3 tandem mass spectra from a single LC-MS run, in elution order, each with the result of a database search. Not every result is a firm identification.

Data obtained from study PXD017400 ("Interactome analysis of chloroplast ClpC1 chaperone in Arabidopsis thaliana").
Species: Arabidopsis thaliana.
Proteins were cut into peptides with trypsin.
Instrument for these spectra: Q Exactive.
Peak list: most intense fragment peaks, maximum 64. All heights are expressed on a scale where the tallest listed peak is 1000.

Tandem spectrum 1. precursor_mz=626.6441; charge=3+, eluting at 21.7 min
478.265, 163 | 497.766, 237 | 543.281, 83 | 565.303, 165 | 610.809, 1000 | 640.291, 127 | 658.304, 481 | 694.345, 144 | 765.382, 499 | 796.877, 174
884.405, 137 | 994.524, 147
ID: N[Deamidated]GLEKDPETKAESPFSK
Confidence: 90%
Error: +2.7 ppm
Interpreted peaks: y11²⁺ at 610.81 | y7 at 765.38 | b6 at 658.30 | y9²⁺ at 497.77 | y5 at 565.30 | y4 at 478.27 | y9 at 994.52 | y6 at 694.35 | b8 at 884.41 | b6-H2O at 640.29 | b5 at 543.28

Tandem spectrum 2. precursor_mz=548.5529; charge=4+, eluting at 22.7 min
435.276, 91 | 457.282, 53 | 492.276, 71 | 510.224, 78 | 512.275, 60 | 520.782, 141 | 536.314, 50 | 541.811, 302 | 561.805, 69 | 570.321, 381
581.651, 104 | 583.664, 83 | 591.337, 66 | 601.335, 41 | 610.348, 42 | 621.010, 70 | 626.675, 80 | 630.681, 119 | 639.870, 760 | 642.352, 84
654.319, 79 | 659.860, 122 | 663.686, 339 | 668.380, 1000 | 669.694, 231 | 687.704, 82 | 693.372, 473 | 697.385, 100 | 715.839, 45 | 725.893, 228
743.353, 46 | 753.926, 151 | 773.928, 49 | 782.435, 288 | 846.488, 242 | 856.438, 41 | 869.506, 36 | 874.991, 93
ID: LAEEGKLDPVVGRQPQIE[Carbamidomethyl]R
Confidence: 40%
Other contenders: LAEEGKLD[Carbamidomethyl]PVVGRQPQIER (prob. 10%); LAEEGK[Carbamidomethyl]LDPVVGRQPQIER (prob. 10%)
The site of the modification is ambiguous.
Interpreted peaks, taking the likeliest candidate: y11²⁺ at 668.38 | y18³⁺ at 693.37 | y9²⁺ at 570.32 | y13²⁺ at 782.44 | y14²⁺ at 846.49 | y17³⁺ at 669.69 | y12²⁺ at 725.89 | y8²⁺ at 520.78 | y11-NH3²⁺ at 659.86 | y15²⁺ at 874.99 | y15³⁺ at 583.66 | y16³⁺ at 626.68 | y7²⁺ at 492.28 | y9-NH3²⁺ at 561.81 | y8-NH3²⁺ at 512.28 | y13-NH3²⁺ at 773.93 | b8 at 856.44

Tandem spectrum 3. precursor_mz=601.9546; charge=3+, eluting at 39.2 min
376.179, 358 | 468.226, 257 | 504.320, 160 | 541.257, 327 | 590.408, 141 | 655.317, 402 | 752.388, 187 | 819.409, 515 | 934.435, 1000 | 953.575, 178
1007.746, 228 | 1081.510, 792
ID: SM[Oxidation]FLDLFS[Formyl]GSHSYLR
Confidence: 35%
Interpreted peaks: y8 at 934.44 | y9 at 1081.51 | y7 at 819.41 | y11²⁺ at 655.32 | y9²⁺ at 541.26